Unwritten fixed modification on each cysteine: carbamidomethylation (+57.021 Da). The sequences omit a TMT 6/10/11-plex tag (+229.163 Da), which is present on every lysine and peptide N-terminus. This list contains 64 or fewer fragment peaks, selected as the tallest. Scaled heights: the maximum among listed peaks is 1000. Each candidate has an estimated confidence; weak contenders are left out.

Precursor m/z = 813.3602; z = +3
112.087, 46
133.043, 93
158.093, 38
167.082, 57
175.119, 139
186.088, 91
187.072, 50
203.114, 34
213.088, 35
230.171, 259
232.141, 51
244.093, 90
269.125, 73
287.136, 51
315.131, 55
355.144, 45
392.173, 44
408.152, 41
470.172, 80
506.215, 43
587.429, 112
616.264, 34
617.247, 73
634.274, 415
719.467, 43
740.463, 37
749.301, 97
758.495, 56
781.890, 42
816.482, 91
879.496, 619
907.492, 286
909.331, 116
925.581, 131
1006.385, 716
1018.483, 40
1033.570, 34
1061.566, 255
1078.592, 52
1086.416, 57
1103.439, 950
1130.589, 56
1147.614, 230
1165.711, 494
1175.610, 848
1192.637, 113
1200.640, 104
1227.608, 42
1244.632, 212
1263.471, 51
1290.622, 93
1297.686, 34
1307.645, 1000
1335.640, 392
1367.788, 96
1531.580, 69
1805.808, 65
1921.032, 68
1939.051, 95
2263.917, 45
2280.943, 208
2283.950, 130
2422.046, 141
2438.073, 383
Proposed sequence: KCCPGNCPPCDQNCGR, confident, 99%
Mods: only the fixed ones
Calculated mass: 2437.0583 Da
Precursor error: +0.2 ppm
Share of listed intensity explained: 73%
Bond coverage: 13 of 15
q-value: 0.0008
Neutral mass: 2437.059 Da
Ion assignments:
112.087, 46 "immonium R-17"
133.043, 93 "immonium C(cam)"
158.093, 38 "y1-17"
167.082, 57 "none"
175.119, 139 "y1"
186.088, 91 "none"
187.072, 50 "none"
203.114, 34 "none"
213.088, 35 "none"
230.171, 259 "whole tag"
232.141, 51 "y2"
244.093, 90 "int DQ"
269.125, 73 "int PGN"
287.136, 51 "none"
315.131, 55 "none"
355.144, 45 "int CPP"
392.173, 44 "y3"
408.152, 41 "none"
470.172, 80 "int PPCD"
506.215, 43 "y4"
587.429, 112 "b1"
616.264, 34 "none"
617.247, 73 "y5-17"
634.274, 415 "y5"
719.467, 43 "a2"
740.463, 37 "none"
749.301, 97 "y6"
758.495, 56 "none"
781.890, 42 "none"
816.482, 91 "none"
879.496, 619 "a3"
907.492, 286 "b3"
909.331, 116 "y7"
925.581, 131 "none"
1006.385, 716 "y8"
1018.483, 40 "none"
1033.570, 34 "a5"
1061.566, 255 "b5"
1078.592, 52 "none"
1086.416, 57 "y9-17"
1103.439, 950 "y9"
1130.589, 56 "none"
1147.614, 230 "a6"
1165.711, 494 "none"
1175.610, 848 "b6"
1192.637, 113 "none"
1200.640, 104 "none"
1227.608, 42 "none"
1244.632, 212 "none"
1263.471, 51 "y10"
1290.622, 93 "none"
1297.686, 34 "none"
1307.645, 1000 "a7"
1335.640, 392 "b7"
1367.788, 96 "none"
1531.580, 69 "y13"
1805.808, 65 "none"
1921.032, 68 "none"
1939.051, 95 "none"
2263.917, 45 "none"
2280.943, 208 "none"
2283.950, 130 "none"
2422.046, 141 "none"
2438.073, 383 "parent"

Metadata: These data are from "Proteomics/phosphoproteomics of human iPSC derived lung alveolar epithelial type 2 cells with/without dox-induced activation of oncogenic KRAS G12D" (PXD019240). Sample species: Homo sapiens. Enzymatic digestion was performed using trypsin. Run on Q Exactive HF-X. The peak lists were processed by MaxQuant, which moves fragments of known charge to their 1+ m/z.